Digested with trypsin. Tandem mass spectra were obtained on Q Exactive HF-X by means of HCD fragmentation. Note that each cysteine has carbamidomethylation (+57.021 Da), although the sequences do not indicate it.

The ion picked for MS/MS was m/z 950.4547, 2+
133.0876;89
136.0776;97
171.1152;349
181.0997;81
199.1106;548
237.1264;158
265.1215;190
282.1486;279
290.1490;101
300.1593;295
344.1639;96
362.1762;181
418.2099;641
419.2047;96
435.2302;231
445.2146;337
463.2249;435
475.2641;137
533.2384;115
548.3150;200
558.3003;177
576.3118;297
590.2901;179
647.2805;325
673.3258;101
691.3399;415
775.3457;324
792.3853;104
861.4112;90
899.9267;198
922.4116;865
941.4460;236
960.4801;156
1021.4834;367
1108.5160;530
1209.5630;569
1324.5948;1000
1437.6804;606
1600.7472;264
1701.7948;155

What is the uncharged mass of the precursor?
1898.895 Da, obtained as 2 × (m/z − 1.00728).

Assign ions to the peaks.
1324.5948 y11+, 922.4116 y7+, 418.2099 y3+, 1437.6804 y12+, 1209.5630 y10+, 199.1106 b2+, 1108.5160 y9+, 463.2249 b4+, 691.3399 b6+, 1021.4834 y8+, 171.1152 a2+, 445.2146 b4-H2O+, 647.2805 y5+, 775.3457 y6+, 576.3118 b5+, 300.1593 b3+, 282.1486 b3-H2O+, 1600.7472 y13+, 941.4460 prec-H2O++, 435.2302 a4+, 548.3150 a5+, 899.9267 y15++, 265.1215 TY internal, 362.1762 PTY internal, 590.2901 PTYLD internal, 558.3003 b5-H2O+, 237.1264 TY-CO internal, 960.4801 b9-H2O+, 1701.7948 y14+, 475.2641 PTYL internal, 533.2384 y4+, 792.3853 b7+, 290.1490 y2+, 673.3258 b6-H2O+, 136.0776 immonium Y, 344.1639 PTY-H2O internal, 861.4112 b8-H2O+, 181.0997 b2-H2O+

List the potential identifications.
1. TPTYLDTSVFQNDQRD	near certain

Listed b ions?
b2, b3, b4, b5, b6 and b7.

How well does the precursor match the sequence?
With a calculated m/z of 950.4396, the error comes to +15.9 ppm.